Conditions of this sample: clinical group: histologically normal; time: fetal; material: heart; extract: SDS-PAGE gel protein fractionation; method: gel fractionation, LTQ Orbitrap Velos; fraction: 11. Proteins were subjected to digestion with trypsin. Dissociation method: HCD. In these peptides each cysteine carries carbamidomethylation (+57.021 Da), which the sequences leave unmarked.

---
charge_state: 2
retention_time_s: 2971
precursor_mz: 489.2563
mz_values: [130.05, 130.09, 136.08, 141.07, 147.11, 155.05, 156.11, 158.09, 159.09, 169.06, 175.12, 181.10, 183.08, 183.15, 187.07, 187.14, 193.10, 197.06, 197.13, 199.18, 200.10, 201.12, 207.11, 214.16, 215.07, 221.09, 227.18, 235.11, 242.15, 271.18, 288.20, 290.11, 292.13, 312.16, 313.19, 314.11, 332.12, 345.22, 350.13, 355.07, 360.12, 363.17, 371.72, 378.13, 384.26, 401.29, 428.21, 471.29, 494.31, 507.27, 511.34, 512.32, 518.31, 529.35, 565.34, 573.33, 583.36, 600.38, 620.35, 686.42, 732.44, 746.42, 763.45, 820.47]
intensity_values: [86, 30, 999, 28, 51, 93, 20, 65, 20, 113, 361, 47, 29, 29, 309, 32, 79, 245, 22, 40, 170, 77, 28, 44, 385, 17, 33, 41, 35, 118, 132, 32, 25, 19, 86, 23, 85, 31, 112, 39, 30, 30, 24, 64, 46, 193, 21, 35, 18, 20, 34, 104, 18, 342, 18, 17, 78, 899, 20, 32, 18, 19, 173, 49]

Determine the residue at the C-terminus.
Arginine, R.

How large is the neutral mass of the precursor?
That works out to 976.498 Da: (m/z − 1.00728) × 2.

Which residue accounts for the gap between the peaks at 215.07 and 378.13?
For a gap of 163.06, the match is tyrosine (Y), with residue mass 163.06.

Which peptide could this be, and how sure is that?
[Acetyl]-DGYAQILR
Est. probability: 0.99

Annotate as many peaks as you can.
| m/z | ion |
|---|---|
| 130.05 | a1 |
| 136.08 | imm Y |
| 158.09 | y1-NH3 |
| 175.12 | y1 |
| 187.07 | a2 |
| 193.10 | internal GY-CO |
| 197.06 | b2-H2O |
| 199.18 | internal IL-CO |
| 200.10 | internal AQ |
| 207.11 | internal YA-CO |
| 214.16 | internal QI-CO |
| 215.07 | b2 |
| 221.09 | internal GY |
| 227.18 | internal IL |
| 235.11 | internal YA |
| 242.15 | internal QI |
| 271.18 | y2-NH3 |
| 288.20 | y2 |
| 292.13 | internal GYA |
| 313.19 | internal AQI |
| 350.13 | a3 |
| 360.12 | b3-H2O |
| 363.17 | internal YAQ |
| 378.13 | b3 |
| 384.26 | y3-NH3 |
| 401.29 | y3 |
| 511.34 | y4-H2O |
| 512.32 | y4-NH3 |
| 529.35 | y4 |
| 583.36 | y5-NH3 |
| 600.38 | y5 |
| 746.42 | y6-NH3 |
| 763.45 | y6 |
| 820.47 | y7 |

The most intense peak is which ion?
The identity of the m/z 136.08 peak is imm Y: the immonium ion of tyrosine.

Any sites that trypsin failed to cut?
Zero missed sites.